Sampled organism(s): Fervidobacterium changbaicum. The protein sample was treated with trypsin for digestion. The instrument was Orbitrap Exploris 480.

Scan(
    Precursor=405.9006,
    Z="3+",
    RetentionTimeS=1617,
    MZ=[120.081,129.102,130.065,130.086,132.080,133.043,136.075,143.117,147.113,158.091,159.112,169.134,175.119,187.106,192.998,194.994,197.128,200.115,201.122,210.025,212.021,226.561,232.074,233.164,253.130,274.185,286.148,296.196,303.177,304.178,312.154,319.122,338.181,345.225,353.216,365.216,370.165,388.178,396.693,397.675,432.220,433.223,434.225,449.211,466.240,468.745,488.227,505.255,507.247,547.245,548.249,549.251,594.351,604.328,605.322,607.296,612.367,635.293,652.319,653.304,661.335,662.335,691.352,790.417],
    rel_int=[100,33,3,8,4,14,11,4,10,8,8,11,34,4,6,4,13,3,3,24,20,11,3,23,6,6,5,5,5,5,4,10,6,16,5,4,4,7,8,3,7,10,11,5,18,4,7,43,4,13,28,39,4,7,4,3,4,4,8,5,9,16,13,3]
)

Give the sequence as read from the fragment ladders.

Neutral precursor mass: 1214.680 Da, from m/z 405.9006 at charge 3+.

Series: y; read from: C-terminus; start: water plus a proton (19.018):
y1 175.119: +156.101 = R
y2 274.185: +99.066 = V
y3 345.225: +71.040 = A
y4 505.255: +160.030 = C(+57.02)
y5 604.328: +99.073 = V
y6 691.352: +87.024 = S
y7 790.417: +99.065 = V
Remainder from the last y ion to MH+: 425.27 = unidentified residues

That gives [gap 425.27]VSVC[Carbamidomethyl]AVR; these steps do not settle the rest.

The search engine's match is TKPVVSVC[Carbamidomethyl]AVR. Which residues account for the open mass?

Gap 425.27 -> TKPV (425.264)
Calculated mass 1214.681 Da; observed 1214.680 Da.

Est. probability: 99%
Peak identities:
175.119 → y1
274.185 → y2
345.225 → y3
505.255 → y4
253.130 → y4^2+
604.328 → y5
691.352 → y6
790.417 → y7
612.367 → b6
158.091 → y1-17
488.227 → y4-17
594.351 → b6-18
296.196 → internal PVV
133.043 → imm(C(cam))